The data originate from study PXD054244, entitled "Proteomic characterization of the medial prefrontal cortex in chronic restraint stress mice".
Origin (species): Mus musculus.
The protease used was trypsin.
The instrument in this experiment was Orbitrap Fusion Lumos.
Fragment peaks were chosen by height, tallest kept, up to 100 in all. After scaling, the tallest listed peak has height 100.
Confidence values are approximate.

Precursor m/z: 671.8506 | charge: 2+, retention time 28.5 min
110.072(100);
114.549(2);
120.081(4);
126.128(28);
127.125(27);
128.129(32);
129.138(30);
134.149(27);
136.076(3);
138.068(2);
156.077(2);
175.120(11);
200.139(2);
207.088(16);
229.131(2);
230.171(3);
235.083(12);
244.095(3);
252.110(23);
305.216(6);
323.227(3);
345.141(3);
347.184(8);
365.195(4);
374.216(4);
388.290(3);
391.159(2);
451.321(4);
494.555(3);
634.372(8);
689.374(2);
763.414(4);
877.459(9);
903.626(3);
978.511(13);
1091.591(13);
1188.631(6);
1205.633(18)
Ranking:
1. HNLTNEFLQAR, high, 99%
Monoisotopic mass: 1341.6789 Da
Error: +5.7 ppm
Share of listed intensity explained: 54%
Bond coverage: 8 of 10
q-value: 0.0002
Measured neutral mass: 1341.687 Da
Residues the ladder does not order: F7-L8, Q9-A10
Fragment matches: 175.120 is y_1; 374.216 is y_3; 634.372 is y_5; 763.414 is y_6; 877.459 is y_7; 978.511 is y_8; 1091.591 is y_9; 1205.633 is y_10; 252.110 is b_2; 365.195 is b_3; 229.131 is y_2-NH3; 235.083 is b_2-NH3; 347.184 is b_3-H2O; 244.095 is int. NE; 345.141 is int. TNE; 110.072 is immonium H; 120.081 is immonium F